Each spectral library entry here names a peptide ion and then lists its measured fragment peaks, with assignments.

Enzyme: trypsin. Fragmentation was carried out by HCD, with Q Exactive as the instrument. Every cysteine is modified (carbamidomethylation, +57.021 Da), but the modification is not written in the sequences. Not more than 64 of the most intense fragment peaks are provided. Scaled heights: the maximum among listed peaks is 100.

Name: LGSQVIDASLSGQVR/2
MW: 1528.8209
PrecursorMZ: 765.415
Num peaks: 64
110.071 15
120.081 28
129.102 23
130.086 10
136.075 50
143.117 20 a2+
147.112 16
152.070 17
164.070 46
166.085 21
171.112 17 b2+
173.127 8
175.118 32 y1+
182.080 25
185.164 10
201.123 25
204.134 13
216.097 10
223.107 9
229.117 34
253.092 15
258.107 13
273.118 9 int(GSQ)
286.137 9
287.138 20
305.148 36
315.164 10 int(SQV)
315.201 11
328.186 24 int(VID)
343.163 11
368.190 10 b4-H2O+
372.188 16 int(GSQV)
386.199 15 b4+
457.278 11 a5+
459.266 8 y4+
461.248 11
470.676 10
485.270 23 b5+
546.300 19 y5+
659.362 17
660.798 11
672.363 11
673.323 16
679.326 9
680.579 9
746.414 28 y7+
748.288 8
817.450 27 y8+
842.388 8
932.474 67 y9+
997.366 15
1002.485 19
1033.454 10
1045.557 70 y10+
1057.532 8
1058.545 9
1072.458 10
1088.551 25
1144.634 22 y11+
1156.530 12
1158.578 12
1201.641 10
1223.624 51
1224.625 100
Reliability: 99%

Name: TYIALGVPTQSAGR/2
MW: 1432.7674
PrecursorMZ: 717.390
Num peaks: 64
101.071 6 imm. Q
120.080 5
129.102 9
136.075 10 imm. Y
143.117 4 int(LG-CO)
145.095 3
157.133 4 int(IA-CO)
171.111 3 int(LG)
173.091 6
175.118 7 y1+
185.128 7 int(IA)
187.105 3
232.137 3 y2+
237.122 36 a2+
242.149 4 int(ALG)
244.128 6
249.156 3
265.117 55 b2+
268.165 4
283.139 4
286.173 4
301.112 3
303.173 3 y3+
313.222 5
318.139 3
333.180 5
341.217 6 int(ALGV)
345.222 3
348.191 4 int(YIA)
358.687 5 y7++
360.187 4 b3-H2O+
378.201 31 b3+
390.206 3 y4+
421.241 3 a4+
431.227 15 b4-H2O+
449.237 27 b4+
488.247 5
506.258 5
517.249 3
534.333 4
544.312 4 b5-H2O+
562.322 5 b5+
587.313 5
601.334 10 b6-H2O+
602.346 4
605.326 7
619.341 7 b6+
699.348 5
700.393 4 b7-H2O+
734.341 6
752.396 4
761.468 4
803.345 4
815.431 19 y8+
833.400 5
841.458 3
847.394 5
872.453 100 y9+
931.413 3
985.539 31 y10+
1002.448 5
1056.573 36 y11+
1076.466 7
1169.658 10 y12+
Reliability: 99%

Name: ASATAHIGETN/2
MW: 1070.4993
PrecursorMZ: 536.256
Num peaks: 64
83.061 9
84.045 12 imm. E-H2O
84.081 20
86.060 6
86.097 20 imm. L/I
87.056 21 imm. N
88.040 16
96.773 16
101.071 15
110.071 14 imm. H
113.071 11
120.081 40
129.102 19
130.086 12
131.081 49 a2+
133.060 100 y1+
136.076 7
141.065 15 b2-H2O+
147.112 19
159.076 57 b2+
167.082 10
175.119 13
177.102 5
183.077 8
186.086 7
204.133 33
212.103 35 b3-H2O+
217.081 17 y2-NH3+
230.077 10
234.107 42 y2+
261.156 11
285.122 14
299.063 8
303.132 18
317.217 14
358.210 8
381.190 8 int(ATAH)
426.204 8
426.698 10
439.195 7
463.720 13
482.244 9
482.745 11
491.734 10 y10-H2O++
494.272 13
539.255 14 b6+
604.344 10
652.340 17 b7+
670.314 9 y6+
680.335 11
741.351 24 y7+
750.309 8
767.365 5
822.371 7
825.363 13
838.404 22 b9+
842.392 22 y8+
852.390 8
895.433 9
896.415 14 y9-NH3+
913.436 21 y9+
921.444 11 b10-H2O+
926.429 10
939.457 13 b10+
Reliability: 99%

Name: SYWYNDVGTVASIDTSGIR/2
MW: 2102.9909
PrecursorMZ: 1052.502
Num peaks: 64
159.091 49 imm. W
175.118 13 y1+
197.128 6
223.107 7 a2+
229.117 4 int(ID)
251.101 8 b2+
310.212 4
322.155 8 int(YW-CO)
345.222 5 y3+
350.148 8 int(YW)
373.171 4 int(DVGT)
393.137 6 int(YND)
419.169 4 b3-H2O+
432.254 6 y4+
437.180 31 b3+
464.195 5
533.302 17 y5+
562.197 4
569.292 6
579.218 13 int(WYND)
600.241 6 b4+
642.370 8
648.329 21 y6+
659.354 4
661.402 8
673.320 4
678.288 4
682.376 15
697.259 4 b5-NH3+
714.291 4 b5+
761.416 9 y7+
811.304 7 b6-H2O+
812.286 8 b6-NH3+
829.306 7 b6+
848.444 29 y8+
882.993 30
883.361 4
883.511 5
900.380 4
910.366 4 b7-H2O+
911.356 7 b7-NH3+
919.480 56 y9+
928.366 5
960.473 4
961.485 5
974.528 40
1005.488 4
1018.551 25 y10+
1031.509 5
1035.492 6
1044.490 5
1076.527 4
1087.627 5
1119.600 18 y11+
1158.610 7 y12-H2O+
1176.618 100 y12+
1257.700 4
1275.684 23 y13+
1283.745 7
1390.710 19 y14+
1487.724 4 y15-NH3+
1504.753 28 y15+
1667.820 17 y16+
1773.862 4
Reliability: 99%